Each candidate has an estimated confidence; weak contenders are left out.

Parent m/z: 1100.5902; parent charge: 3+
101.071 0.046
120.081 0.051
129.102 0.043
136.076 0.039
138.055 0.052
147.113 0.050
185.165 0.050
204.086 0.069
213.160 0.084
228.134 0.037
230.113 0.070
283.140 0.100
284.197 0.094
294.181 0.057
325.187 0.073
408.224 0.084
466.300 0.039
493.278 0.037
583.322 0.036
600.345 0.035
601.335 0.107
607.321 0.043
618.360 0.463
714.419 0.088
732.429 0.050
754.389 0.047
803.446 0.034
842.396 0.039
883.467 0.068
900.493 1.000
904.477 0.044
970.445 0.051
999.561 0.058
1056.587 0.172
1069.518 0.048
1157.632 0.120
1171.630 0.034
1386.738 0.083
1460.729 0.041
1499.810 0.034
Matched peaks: y1 +K (147.113) | y2 +F (294.181) | y3 +N (408.224) | y5 +PL (618.360) | y7 +GQ (803.446) | y8 +P (900.493) | y9 +V (999.561) | y10 +G (1056.587) | y11 +T (1157.632) | y13 +TQ (1386.738) | y14 +I (1499.810) | b2 +VL (213.160) | b3 +A (284.197) | b7 (732.429) | b9 +GD (904.477) | b12 +GPL (1171.630) | b15 +SSD (1460.729) | y1-H2O (129.102) | y8-NH3 (883.467) | b6-H2O (601.335) | b7-H2O (714.419) | a2 (185.165) | internal QV (228.134) | internal TQ (230.113) | internal PGQ (283.140) | internal PLN (325.187) | internal PGQPL (493.278) | internal PGQPLN (607.321) | imm(Q) (101.071) | imm(F) (120.081)
Possible peptides:
1. VLAFTSIGDGPLSSDIQVITQTGVPGQPLNFK (prob. 99%)
PTMs: none
Elemental formula: C149H239N37O47
Calculated monoisotopic mass: 3298.7449 Da
Error: +1.2 ppm
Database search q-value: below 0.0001
From protein: Receptor-type tyrosine-protein phosphatase delta (Ptprd, Q64487)
Organism: Mus musculus
Precursor neutral mass: 3298.749 Da

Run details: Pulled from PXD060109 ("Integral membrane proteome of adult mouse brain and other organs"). Sample from Mus musculus. Recorded for this sample: genotype: wild type; material: forebrain; extract: integral membrane fraction (carbonate-extracted); time: adult. The enzyme used for digestion was trypsin.